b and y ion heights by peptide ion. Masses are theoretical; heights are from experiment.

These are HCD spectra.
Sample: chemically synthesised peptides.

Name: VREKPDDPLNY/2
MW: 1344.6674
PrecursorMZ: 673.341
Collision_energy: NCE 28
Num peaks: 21
182.081 9 y1
256.177 4 b2
296.124 38 y2
363.201 2 b6²⁺
385.219 4 b3
409.208 3 y3
420.714 16 b7²⁺
469.241 15 b8²⁺
506.261 60 y4
513.314 29 b4
525.783 93 b9²⁺
582.804 83 b10²⁺
621.288 8 y5
725.394 25 b6
833.368 11 y7
840.421 100 b7
937.474 6 b8
961.463 1 y8
1050.558 33 b9
1090.505 1 y9
1164.601 2 b10

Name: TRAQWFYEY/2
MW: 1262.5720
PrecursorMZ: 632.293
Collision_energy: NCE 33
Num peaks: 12
182.081 60 y1
258.156 4 b2
322.169 4 b5²⁺
329.193 4 b3
395.703 4 b6²⁺
457.252 24 b4
474.187 3 y3
477.235 1 b7²⁺
643.331 48 b5
790.399 100 b6
953.463 52 b7
1082.505 34 b8

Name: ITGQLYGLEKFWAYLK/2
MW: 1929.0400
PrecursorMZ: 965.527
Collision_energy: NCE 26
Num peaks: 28
147.113 19 y1
215.139 21 b2
260.197 32 y2
400.219 59 b4
423.260 32 y3
494.297 31 y4
513.303 23 b5
676.366 25 b6
680.377 21 y5
709.379 7 y11²⁺
733.388 7 b7
754.401 16 b13²⁺
765.921 15 y12²⁺
827.445 20 y6
829.951 21 y13²⁺
835.932 16 b14²⁺
846.472 17 b8
858.461 79 y14²⁺
908.985 52 y15²⁺
955.540 24 y7
975.515 16 b9
1084.583 40 y8
1197.667 16 y9
1250.678 8 b11
1254.688 100 y10
1417.751 54 y11
1507.794 7 b13
1530.836 20 y12

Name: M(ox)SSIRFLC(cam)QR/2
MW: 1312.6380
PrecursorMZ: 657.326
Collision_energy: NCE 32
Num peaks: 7
175.119 100 y1
235.075 25 b2
463.208 25 y3
540.293 25 y8²⁺
576.292 50 y4
583.809 75 y9²⁺
723.361 100 y5

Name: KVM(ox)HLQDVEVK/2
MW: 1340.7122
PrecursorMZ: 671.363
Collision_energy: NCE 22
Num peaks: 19
147.113 36 y1
228.171 11 b2
246.181 100 y2
375.224 22 y3
474.292 82 y4
512.265 13 b4
548.776 48 b9²⁺
557.782 45 y9²⁺
598.311 77 b10²⁺
607.316 79 y10²⁺
625.349 13 b5
717.378 22 y6
753.408 10 b6
830.462 14 y7
868.435 74 b7
967.503 37 b8
1096.546 98 b9
1114.556 22 y9
1195.614 34 b10

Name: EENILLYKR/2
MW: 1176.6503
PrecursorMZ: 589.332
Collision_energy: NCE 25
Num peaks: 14
175.119 17 y1
259.092 21 b2
303.214 14 y2
373.135 38 b3
460.290 45 y7²⁺
466.277 41 y3
486.219 21 b4
524.811 17 y8²⁺
579.361 69 y4
599.304 10 b5
692.445 100 y5
712.388 3 b6
805.529 14 y6
919.572 24 y7

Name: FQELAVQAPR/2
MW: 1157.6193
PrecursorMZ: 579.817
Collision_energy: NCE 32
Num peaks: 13
175.119 4 y1
272.172 14 y2
276.134 67 b2
343.209 16 y3
405.177 30 b3
471.267 28 y4
518.261 3 b4
570.336 39 y5
589.298 2 b5
641.373 61 y6
754.457 47 y7
883.500 100 y8
1011.558 3 y9

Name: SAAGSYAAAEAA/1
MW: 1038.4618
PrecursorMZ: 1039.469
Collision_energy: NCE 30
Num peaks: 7
287.135 55 b4
374.167 58 b5
537.230 81 b6
608.267 90 b7
679.305 100 b8
750.342 87 b9
879.384 48 b10

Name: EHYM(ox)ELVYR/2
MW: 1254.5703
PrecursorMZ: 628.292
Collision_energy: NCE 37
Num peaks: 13
175.119 36 y1
267.109 100 b2
338.182 22 y2
430.172 25 b3
437.251 20 y3
550.335 34 y4
563.771 9 y8²⁺
577.208 2 b4
679.377 31 y5
706.250 3 b5
819.334 2 b6
826.413 12 y6
989.476 16 y7

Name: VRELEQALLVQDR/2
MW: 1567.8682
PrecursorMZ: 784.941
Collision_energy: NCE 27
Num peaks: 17
175.119 100 y1
256.177 8 b2
385.219 7 b3
418.204 11 y3
517.273 8 y4
627.346 35 b5
630.357 9 y5
743.441 7 y6
814.478 7 y7
939.526 8 b8
942.537 40 y8
1052.610 21 b9
1071.579 10 y9
1151.678 7 b10
1184.663 7 y10
1313.706 24 y11
1394.764 80 b12

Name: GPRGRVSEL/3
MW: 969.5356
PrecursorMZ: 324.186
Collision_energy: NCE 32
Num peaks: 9
132.102 44 y1
155.081 6 b2
262.656 100 b5²⁺
311.183 9 b3
312.190 15 b6²⁺
355.706 65 b7²⁺
368.204 6 b4
420.228 38 b8²⁺
710.406 6 b7

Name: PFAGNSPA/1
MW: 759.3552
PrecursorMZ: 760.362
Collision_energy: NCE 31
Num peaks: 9
187.108 100 y2
245.128 69 b2
274.140 25 y3
316.166 55 b3
373.187 38 b4
487.230 29 b5
516.241 20 y6
574.262 66 b6
671.315 7 b7

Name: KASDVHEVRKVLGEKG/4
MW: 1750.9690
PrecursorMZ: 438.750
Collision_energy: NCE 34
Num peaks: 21
200.139 10 b2
204.134 65 y2
319.666 10 b6²⁺
333.177 5 y3
384.188 10 b7²⁺
390.198 25 y4
402.198 45 b4
417.910 100 y11³⁺
450.933 65 y12³⁺
489.276 10 y13³⁺
493.311 35 y9²⁺
501.267 20 b5
503.282 20 y5
516.955 15 b14³⁺
518.286 50 y14³⁺
541.965 55 y15³⁺
557.833 90 y10²⁺
626.362 75 y11²⁺
675.896 25 y12²⁺
733.410 25 y13²⁺
776.926 10 y14²⁺

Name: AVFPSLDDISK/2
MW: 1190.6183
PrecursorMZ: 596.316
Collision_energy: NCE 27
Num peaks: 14
147.113 1 y1
171.113 29 b2
234.145 2 y2
318.181 10 b3
347.229 3 y3
437.729 77 y8²⁺
462.256 2 y4
502.266 4 b5
511.264 93 y9²⁺
577.283 4 y5
690.367 5 y6
777.399 20 y7
874.452 100 y8
1021.520 23 y9